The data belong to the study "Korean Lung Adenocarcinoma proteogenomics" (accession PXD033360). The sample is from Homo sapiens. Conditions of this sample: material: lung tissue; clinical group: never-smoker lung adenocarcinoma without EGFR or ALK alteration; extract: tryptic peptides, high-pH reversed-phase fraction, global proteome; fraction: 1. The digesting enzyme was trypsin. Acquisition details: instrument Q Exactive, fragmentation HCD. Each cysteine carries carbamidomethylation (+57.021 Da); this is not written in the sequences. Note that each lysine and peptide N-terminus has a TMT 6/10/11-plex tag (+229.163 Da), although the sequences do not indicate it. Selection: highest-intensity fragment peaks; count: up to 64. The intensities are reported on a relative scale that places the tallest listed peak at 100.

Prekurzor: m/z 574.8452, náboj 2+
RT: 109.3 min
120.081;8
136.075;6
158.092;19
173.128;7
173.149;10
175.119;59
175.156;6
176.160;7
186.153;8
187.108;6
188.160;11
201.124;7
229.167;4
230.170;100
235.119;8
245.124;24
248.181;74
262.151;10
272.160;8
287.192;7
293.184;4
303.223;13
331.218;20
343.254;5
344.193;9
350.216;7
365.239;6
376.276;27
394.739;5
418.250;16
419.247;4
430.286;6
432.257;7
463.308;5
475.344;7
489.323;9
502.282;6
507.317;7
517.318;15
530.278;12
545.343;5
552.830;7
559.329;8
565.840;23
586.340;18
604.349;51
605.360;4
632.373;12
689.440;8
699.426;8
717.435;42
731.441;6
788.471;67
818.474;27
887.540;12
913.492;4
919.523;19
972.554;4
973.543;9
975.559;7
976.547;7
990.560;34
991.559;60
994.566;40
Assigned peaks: 175.119 = y(1), 262.151 = y(2), 432.257 = y(4), 545.343 = y(5), 632.373 = y(6), 731.441 = y(7), 818.474 = y(8), 331.218 = b(1), 418.250 = b(2), 517.318 = b(3), 604.349 = b(4), 717.435 = b(5), 788.471 = b(6), 887.540 = b(7), 158.092 = y(1)-NH3, 245.124 = y(2)-NH3, 344.193 = y(3)-NH3, 586.340 = b(4)-H2O, 699.426 = b(5)-H2O, 303.223 = a(1), 489.323 = a(3), 689.440 = a(5), 565.840 = p-H2O 2+, 173.128 = int(SL-CO), 187.108 = int(SV), 201.124 = int(SL), 272.160 = int(SLA), 230.170 = intact tag
Assignment: TSVSLAVSR (99%)
Formula: C46[13C]4H90N13[15N]O16
Matched intensity: 57%
Bond coverage: 8 of 8
From protein: AP-2 complex subunit alpha-2 (AP2A2, O94973)
Position in protein: 224-232
Neutral mass: 1147.676 Da
Order not shown by the fragments: none